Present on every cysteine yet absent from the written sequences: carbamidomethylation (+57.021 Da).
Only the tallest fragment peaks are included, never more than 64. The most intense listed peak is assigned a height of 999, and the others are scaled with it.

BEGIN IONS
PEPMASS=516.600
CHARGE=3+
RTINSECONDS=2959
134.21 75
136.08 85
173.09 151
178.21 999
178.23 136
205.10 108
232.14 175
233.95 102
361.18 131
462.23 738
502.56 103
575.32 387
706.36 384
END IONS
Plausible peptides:
  AEK[GG]IASQMITEGR | probable
Theoretical neutral mass: 1546.7773 Da | Share of listed intensity explained: 55% | Protein: COP9 signalosome complex subunit 4 (COPS4, Q9BT78) | Location: 335-347 | Precursor neutral mass: 1546.778 Da | Order not shown by the fragments: A1-Q7, G12-R13
Annotated peaks: a(2) 173.09, y(2) 232.14, y(3) 361.18, y(4) 462.23, y(5) 575.32, y(6) 706.36

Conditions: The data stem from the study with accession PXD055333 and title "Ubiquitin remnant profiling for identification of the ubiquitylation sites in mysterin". Taxon: Homo sapiens. Digest: trypsin. Run on Orbitrap Fusion Lumos, fragmented with HCD.